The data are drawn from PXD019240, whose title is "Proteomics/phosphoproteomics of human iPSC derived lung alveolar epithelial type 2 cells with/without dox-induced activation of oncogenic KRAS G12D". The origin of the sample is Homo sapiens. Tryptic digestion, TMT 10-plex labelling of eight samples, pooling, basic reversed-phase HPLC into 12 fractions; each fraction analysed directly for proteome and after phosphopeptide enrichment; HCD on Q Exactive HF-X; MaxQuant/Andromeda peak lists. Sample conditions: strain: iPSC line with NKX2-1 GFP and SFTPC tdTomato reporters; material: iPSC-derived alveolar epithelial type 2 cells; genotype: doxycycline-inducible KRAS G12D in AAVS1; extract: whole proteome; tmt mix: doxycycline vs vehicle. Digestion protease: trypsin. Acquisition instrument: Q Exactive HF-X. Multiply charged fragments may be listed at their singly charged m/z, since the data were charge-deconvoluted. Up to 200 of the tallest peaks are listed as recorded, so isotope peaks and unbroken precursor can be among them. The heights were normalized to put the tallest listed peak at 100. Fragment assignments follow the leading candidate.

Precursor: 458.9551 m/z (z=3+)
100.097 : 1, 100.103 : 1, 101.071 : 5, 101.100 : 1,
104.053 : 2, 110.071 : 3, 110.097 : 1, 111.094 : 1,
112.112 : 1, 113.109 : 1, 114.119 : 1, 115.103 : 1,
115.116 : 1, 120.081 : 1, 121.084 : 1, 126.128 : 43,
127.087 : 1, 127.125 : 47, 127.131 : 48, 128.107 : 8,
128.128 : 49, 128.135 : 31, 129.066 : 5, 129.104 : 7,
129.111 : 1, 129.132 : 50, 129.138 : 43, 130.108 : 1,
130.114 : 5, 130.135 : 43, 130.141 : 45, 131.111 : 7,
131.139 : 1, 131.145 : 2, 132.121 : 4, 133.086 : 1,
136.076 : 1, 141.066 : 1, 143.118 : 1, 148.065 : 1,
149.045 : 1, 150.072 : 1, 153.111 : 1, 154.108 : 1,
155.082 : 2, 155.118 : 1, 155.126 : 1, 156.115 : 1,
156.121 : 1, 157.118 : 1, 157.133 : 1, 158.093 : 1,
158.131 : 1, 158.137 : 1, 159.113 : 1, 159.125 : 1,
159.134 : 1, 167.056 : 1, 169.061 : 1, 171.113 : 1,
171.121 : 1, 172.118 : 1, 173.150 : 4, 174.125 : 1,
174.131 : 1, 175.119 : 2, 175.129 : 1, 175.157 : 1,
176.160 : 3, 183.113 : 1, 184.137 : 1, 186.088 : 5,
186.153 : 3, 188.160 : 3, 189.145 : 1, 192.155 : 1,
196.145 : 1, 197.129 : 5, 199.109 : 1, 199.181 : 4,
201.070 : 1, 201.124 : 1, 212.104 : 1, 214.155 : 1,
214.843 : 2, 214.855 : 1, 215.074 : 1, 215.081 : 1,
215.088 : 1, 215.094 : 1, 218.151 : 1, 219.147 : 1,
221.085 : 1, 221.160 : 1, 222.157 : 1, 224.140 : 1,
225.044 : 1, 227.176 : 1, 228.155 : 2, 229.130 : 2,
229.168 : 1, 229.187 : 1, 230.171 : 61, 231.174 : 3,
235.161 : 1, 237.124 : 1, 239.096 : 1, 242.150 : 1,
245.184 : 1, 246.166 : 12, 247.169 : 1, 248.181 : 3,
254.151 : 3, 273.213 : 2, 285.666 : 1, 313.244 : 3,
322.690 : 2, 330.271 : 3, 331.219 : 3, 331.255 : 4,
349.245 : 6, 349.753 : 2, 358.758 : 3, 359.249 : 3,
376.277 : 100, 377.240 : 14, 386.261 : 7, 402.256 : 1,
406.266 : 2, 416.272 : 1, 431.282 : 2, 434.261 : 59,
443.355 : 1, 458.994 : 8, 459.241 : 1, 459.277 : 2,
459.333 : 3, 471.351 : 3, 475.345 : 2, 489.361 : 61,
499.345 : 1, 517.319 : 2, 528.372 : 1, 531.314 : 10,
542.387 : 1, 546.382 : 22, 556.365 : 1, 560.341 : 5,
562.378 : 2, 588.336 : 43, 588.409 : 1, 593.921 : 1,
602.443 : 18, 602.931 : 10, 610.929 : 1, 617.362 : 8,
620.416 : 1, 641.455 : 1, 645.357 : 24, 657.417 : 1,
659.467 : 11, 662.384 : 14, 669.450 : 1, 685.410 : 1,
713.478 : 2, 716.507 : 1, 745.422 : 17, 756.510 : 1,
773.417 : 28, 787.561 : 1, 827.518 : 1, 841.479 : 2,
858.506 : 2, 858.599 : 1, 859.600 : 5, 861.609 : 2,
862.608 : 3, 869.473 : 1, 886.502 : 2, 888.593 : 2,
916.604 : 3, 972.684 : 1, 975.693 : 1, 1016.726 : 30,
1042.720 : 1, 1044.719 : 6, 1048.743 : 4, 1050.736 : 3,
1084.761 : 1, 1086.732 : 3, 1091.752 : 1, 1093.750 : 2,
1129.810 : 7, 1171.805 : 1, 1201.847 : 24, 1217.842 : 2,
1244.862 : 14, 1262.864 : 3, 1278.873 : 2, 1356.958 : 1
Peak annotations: 376.28 is y1, 489.36 is y2, 230.17 is intact tag, 434.26 is b2, 129.13 is tag reporter, 128.13 is tag reporter, 127.13 is tag reporter, 127.13 is tag reporter, 130.14 is tag reporter, 129.14 is tag reporter, 588.34 is b4, 126.13 is tag reporter, 130.14 is tag reporter, 128.14 is tag reporter, 773.42 is b6, 645.36 is b5, 602.44 is y3, 745.42 is a6, 377.24 is b1, 531.31 is b3, 617.36 is a5, 349.25 is a1, 560.34 is a4, 101.07 is immonium Q, 186.09 is int. GQ, 199.18 is int. LI-CO, 231.17 is intact tag+i, 471.35 is y2-H2O, 359.25 is y1-NH3, 713.48 is y4-NH3, 406.27 is a2, 131.15 is tag reporter, 886.50 is b7, 155.08 is int. GP, 858.51 is a7, 120.08 is immonium F, 131.14 is tag reporter, 245.18 is y2^2, 127.09 is int. GP-CO, 212.10 is int. GPG, 158.09 is int. GQ-CO, 227.18 is int. LI, 214.16 is int. QL-CO, 869.47 is b7-NH3, 827.52 is y6-NH3, 242.15 is int. QL
Peptide matches: {"[TMT6plex]-FGPGGQLIK[TMT6plex]": "99%"}
Formula: C59[13C]8H109N13[15N]2O15; Monoisotopic mass: 1373.8437 Da; Precursor error: -0.1 ppm; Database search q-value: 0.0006; Protein match: Protein transport protein Sec16A (SEC16A, O15027); Protein positions: 1454-1462; Species: Homo sapiens; Precursor neutral mass: 1373.843 Da